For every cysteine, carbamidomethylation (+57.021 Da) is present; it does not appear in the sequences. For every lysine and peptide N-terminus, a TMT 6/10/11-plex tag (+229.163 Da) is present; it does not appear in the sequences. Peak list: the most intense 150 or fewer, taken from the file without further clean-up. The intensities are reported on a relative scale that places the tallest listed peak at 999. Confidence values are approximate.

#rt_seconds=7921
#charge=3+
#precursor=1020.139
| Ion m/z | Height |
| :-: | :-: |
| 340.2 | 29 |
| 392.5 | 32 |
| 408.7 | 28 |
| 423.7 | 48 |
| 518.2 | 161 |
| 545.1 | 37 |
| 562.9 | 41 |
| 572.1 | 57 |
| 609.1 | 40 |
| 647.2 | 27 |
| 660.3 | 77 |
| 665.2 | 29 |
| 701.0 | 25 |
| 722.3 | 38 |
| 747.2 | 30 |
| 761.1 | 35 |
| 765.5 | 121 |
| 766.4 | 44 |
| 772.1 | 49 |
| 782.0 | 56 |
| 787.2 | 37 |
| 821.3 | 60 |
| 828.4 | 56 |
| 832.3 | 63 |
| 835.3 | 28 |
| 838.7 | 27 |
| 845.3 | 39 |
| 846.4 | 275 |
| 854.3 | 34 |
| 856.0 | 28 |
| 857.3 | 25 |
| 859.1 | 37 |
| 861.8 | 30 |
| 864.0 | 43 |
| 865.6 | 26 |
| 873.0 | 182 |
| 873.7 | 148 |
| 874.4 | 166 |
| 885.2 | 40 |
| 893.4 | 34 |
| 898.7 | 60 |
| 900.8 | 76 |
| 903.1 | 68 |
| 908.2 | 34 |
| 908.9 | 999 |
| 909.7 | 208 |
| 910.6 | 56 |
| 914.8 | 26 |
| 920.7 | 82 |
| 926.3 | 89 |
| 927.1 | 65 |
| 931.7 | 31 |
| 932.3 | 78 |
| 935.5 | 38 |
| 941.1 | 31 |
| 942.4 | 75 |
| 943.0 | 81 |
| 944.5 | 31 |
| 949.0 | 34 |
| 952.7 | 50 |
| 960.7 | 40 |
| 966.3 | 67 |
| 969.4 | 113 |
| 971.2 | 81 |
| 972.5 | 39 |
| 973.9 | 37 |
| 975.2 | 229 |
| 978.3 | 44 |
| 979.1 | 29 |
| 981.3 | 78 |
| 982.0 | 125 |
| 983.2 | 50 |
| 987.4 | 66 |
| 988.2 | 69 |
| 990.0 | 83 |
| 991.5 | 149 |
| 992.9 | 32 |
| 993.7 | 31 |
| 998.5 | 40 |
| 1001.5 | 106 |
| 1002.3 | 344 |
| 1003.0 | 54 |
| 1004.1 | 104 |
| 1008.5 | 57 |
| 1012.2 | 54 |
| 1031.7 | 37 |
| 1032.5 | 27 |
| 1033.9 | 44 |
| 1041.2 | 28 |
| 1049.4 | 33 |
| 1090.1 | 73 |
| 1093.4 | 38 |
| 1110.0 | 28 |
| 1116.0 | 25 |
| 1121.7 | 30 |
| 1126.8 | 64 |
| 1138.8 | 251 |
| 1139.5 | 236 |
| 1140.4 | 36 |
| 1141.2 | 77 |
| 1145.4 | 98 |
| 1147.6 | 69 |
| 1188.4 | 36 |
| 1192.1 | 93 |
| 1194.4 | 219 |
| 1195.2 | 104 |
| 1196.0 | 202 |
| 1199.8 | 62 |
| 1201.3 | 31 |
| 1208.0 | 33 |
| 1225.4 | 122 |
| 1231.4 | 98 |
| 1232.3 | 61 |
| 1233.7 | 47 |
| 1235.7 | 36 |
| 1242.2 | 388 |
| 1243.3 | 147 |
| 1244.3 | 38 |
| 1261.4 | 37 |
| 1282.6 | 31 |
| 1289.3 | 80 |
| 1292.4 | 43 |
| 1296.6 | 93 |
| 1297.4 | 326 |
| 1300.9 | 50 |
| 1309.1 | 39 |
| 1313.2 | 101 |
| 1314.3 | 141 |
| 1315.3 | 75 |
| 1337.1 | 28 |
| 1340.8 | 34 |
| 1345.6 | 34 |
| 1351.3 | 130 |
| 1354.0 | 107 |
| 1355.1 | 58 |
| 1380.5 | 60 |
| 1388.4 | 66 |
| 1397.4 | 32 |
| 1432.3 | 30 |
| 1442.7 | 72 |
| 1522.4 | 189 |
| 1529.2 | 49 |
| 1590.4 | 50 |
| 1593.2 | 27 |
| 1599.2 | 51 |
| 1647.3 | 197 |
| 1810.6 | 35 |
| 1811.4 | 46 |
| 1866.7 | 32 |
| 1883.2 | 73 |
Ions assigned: 1145.4 = y10; 1242.2 = y11; 1199.8 = b7; 873.7 = b12^2+; 908.9 = b13^2+; 1138.8 = b17^2+; 1196.0 = b18^2+; 1231.4 = b19^2+; 1297.4 = b20^2+; 1354.0 = b21^2+; 1225.4 = y11-NH3; 1243.3 = y11 13C
Plausible peptides:
  EKEPAEGNESSEAPS(+79.97)PVNAMNSFV (confidence 90%)
Mods: phosphorylation on S15
Calculated monoisotopic mass: 3057.4044 Da
Backbone bonds with an ion: 9 of 23
Observed mass: 3057.395 Da
Order not fixed by the main ion series: E1-G7, N8-E12, S15-V17, S22-V24

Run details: Species listed for the study: Homo sapiens and Mus musculus. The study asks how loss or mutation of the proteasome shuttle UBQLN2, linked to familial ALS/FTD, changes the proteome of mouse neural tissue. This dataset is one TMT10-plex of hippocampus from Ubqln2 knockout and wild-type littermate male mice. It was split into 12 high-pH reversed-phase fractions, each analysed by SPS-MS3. Digest: trypsin. Precursors were fragmented using CID. Fragment tolerance: 0.5 m/z.